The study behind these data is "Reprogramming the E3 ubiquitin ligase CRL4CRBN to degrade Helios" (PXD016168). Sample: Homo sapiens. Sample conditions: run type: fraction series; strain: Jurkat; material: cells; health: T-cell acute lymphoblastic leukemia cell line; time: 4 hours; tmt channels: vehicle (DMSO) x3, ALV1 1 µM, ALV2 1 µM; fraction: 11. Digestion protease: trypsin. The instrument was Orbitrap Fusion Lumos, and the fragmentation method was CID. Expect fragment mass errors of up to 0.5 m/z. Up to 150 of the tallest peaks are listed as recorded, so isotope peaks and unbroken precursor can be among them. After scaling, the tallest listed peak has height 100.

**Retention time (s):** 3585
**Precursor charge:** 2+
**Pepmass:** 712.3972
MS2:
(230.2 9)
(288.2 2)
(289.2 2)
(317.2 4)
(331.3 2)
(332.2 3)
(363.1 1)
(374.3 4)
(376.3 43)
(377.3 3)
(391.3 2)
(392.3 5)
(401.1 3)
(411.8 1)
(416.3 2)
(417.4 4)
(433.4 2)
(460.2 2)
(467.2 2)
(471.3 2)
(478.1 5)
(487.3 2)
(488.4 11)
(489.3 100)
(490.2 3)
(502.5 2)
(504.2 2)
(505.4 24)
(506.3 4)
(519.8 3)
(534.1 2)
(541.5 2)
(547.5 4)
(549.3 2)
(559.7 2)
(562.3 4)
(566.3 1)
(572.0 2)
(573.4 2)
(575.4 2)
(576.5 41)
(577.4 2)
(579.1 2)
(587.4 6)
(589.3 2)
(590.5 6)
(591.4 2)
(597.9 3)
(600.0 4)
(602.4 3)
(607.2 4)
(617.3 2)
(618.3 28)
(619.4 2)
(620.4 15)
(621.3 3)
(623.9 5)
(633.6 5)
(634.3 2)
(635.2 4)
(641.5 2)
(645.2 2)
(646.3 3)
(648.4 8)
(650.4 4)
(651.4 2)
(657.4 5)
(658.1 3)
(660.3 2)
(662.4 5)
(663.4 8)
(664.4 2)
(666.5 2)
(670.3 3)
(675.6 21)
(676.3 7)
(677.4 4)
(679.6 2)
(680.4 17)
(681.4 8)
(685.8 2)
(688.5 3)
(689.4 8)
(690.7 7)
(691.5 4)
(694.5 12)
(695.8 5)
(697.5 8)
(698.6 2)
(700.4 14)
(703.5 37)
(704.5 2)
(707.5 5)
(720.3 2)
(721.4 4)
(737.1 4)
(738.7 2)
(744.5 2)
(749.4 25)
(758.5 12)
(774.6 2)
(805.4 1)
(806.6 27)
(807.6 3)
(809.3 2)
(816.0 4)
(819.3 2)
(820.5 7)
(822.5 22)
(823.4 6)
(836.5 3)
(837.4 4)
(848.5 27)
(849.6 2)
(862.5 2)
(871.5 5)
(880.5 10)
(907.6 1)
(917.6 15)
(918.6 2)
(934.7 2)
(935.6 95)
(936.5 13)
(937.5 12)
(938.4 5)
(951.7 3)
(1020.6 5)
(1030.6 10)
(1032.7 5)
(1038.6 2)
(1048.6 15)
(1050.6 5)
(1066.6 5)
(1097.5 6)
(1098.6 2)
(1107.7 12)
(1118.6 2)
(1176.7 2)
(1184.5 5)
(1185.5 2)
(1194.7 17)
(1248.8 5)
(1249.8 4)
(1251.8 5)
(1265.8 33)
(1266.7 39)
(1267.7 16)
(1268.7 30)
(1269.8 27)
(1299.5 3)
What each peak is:
489.3	b3 or y2
935.6	y6
376.3	y1
576.5	y3
703.5	precursor-H2O(2+)
618.3	b4
848.5	b6
806.6	y5
749.4	b5
675.6	y4
1048.6	b8
917.6	y6-H2O or b7-H2O
936.5	y6+i
1107.7	y8
1030.6	b8-H2O
820.5	a6
1050.6	y7
1020.6	a8
1032.7	y7-H2O
721.4	a5
317.2	b1
374.3	b2
807.6	y5+i
377.3	y1+i
619.4	b4+i
849.6	b6+i
577.4	y3+i
Candidate sequences:
#1 (+229.16)-SGDEMVSLK(+229.16) - confident, 99%
Modifications: a TMT 6/10/11-plex tag on the N-terminus and a TMT 6/10/11-plex tag on K9; Formula: C55[13C]8H108N12[15N]2O20S; Calculated mass: 1422.7794 Da; Precursor error: +0.3 ppm; Share of listed intensity explained: 46%; Organism: Homo sapiens; Measured neutral mass: 1422.780 Da